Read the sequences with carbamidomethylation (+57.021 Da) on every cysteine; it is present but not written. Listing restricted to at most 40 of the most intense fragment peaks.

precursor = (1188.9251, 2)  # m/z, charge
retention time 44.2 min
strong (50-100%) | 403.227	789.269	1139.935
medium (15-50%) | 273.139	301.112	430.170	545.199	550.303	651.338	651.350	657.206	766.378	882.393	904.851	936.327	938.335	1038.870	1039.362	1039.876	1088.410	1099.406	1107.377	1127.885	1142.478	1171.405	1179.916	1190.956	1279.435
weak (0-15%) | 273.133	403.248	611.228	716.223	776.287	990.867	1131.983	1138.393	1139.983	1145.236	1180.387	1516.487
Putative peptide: NWEDEDFYDS[Phospho]DDDTFLDR, 0.70 or NWEDEDFY[Phospho]DSDDDTFLDR, 0.30
Taxon: Homo sapiens
Fragment annotation (best match): 789.269 [b_6]; 1139.935 [prec-H3PO4^2]; 403.227 [y_3]; 550.303 [y_4]; 430.170 [b_3]; 1179.916 [prec-H2O^2]; 936.327 [b_7]; 766.378 [y_6]; 651.350 [y_5]; 545.199 [b_4]; 1038.870 [y_16^2]; 657.206 [b_5-NH3]; 1099.406 [b_8]; 273.133 [a_2]

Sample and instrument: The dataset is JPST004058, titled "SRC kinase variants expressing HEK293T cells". Sample organism: Homo sapiens. Conditions of this sample: strain: HEK293T; material: cell lysate; extract: TiO2 phosphopeptide enrichment. Proteins were subjected to digestion with trypsin.